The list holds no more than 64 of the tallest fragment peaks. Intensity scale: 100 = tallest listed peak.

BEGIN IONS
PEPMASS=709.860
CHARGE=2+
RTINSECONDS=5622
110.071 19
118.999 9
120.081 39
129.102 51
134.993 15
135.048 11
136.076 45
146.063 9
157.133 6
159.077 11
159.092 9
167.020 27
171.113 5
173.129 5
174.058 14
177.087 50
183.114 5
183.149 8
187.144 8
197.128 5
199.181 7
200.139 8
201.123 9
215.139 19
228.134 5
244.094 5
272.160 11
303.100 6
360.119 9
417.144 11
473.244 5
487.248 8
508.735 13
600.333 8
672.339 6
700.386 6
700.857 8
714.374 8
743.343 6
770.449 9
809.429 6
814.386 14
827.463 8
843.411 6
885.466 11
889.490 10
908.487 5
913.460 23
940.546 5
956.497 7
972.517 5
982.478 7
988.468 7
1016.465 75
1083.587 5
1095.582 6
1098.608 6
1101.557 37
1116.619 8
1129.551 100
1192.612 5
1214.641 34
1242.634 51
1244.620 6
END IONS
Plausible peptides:
1) [Acetyl]-MEGGLGRAVCLLTG (confidence 99%)
Bonds covered: 11 of 13; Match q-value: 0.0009; From protein: Sepiapterin reductase (SPR, P35270); Protein positions: 1-14; Organism: Homo sapiens; Neutral mass: 1417.705 Da; Order taken from the database: G6-A8
Peak assignments: b11 at 1129.551, b10 at 1016.465, b12 at 1242.634, y2 at 177.087, a11 at 1101.557, a12 at 1214.641, b9 at 913.460, int LT at 215.139, b8 at 814.386, b1 at 174.058, b10++ at 508.735, y2-H2O at 159.077, b4 at 417.144, y3-H2O at 272.160, a9 at 885.466, y9 at 889.490, a1 at 146.063, b3 at 360.119, y12 at 1116.619, int LT-CO at 187.144, parent-H2O++ at 700.857, a10 at 988.468, y12-H2O at 1098.608, b13++ at 672.339, b2 at 303.100, int GGL at 228.134, int GL at 171.113, int EGG at 244.094, int LT-H2O at 197.128

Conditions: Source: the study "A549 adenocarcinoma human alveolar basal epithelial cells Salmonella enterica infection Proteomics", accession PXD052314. The study covers Escherichia coli and Homo sapiens. Sample conditions: strain: A549; material: cells. Peptides analyzed as is, no protease digest. Acquisition: HCD on Orbitrap Exploris 480.